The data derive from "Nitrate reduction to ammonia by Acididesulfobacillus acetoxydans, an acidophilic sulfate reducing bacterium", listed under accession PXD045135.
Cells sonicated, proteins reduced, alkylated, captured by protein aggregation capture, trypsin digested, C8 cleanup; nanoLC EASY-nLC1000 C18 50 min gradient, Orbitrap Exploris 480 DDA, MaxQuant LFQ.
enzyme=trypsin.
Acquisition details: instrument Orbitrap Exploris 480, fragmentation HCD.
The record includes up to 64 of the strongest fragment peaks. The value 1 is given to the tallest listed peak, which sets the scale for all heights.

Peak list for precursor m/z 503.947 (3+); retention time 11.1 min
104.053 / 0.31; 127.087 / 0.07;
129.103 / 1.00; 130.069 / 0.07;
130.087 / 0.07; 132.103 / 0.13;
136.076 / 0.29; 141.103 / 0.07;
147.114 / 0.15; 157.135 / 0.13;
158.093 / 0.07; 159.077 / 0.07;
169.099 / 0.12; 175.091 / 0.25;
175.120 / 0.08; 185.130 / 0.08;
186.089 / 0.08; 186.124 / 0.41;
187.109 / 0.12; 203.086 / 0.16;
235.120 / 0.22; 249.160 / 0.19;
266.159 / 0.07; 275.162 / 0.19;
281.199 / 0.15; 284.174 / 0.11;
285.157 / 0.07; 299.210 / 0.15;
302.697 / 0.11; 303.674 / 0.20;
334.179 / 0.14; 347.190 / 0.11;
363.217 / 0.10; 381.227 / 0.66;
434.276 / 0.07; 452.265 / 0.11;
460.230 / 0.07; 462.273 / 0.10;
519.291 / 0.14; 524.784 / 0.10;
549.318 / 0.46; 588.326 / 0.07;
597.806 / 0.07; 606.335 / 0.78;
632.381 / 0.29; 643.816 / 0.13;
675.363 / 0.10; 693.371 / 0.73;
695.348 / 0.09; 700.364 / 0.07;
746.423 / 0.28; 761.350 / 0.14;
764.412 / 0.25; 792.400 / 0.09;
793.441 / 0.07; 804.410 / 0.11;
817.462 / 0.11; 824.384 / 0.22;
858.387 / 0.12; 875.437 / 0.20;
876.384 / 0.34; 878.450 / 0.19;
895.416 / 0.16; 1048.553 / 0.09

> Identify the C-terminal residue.
Lysine, written K.

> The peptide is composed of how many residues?
A total of 15 residues.

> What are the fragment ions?
147.11 = y1 +K; 284.17 = y2 +H; 381.23 = y3 +P; 452.27 = y4 +A; 549.32 = y5 +P; 275.16 = y5++; 606.34 = y6 +G; 303.67 = y6++; 693.37 = y7 +S; 347.19 = y7++; 764.41 = y8 +A; 878.45 = y9 +N; 1048.55 = y11 +GL; 524.78 = y11++; 186.12 = b2 +GK; 299.21 = b3 +L; 462.27 = b4 +Y; 519.29 = b5 +G; 632.38 = b6 +L; 746.42 = b7 +N; 817.46 = b8 +A; 129.10 = y1-H2O; 130.09 = y1-NH3; 363.22 = y3-H2O; 675.36 = y7-H2O; 597.81 = y12-NH3++; 169.10 = b2-NH3; 281.20 = b3-H2O; 141.10 = b3-H2O++; 434.28 = a4; 158.09 = int(NA-CO); 159.08 = int(AS); 186.09 = int(NA); 235.12 = int(PH); 285.16 = int(GLN); 334.18 = int(LYG); 136.08 = immonium Y

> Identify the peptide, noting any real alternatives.
1) GKLYGLNASGPAPHK (99%)

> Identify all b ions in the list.
b2, b3, b4, b5, b6, b7 and b8.

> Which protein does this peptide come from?
Acylase ACY 1 (DEACI_1130, A0A8S0XVS0), residues 78 to 92.

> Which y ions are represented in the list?
y1, y2, y3, y4, y5, y6, y7, y8, y9 and y11.

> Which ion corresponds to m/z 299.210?
The ion observed at m/z 299.210 is b3. It represents the first 3 residues (GKL), charge 1+.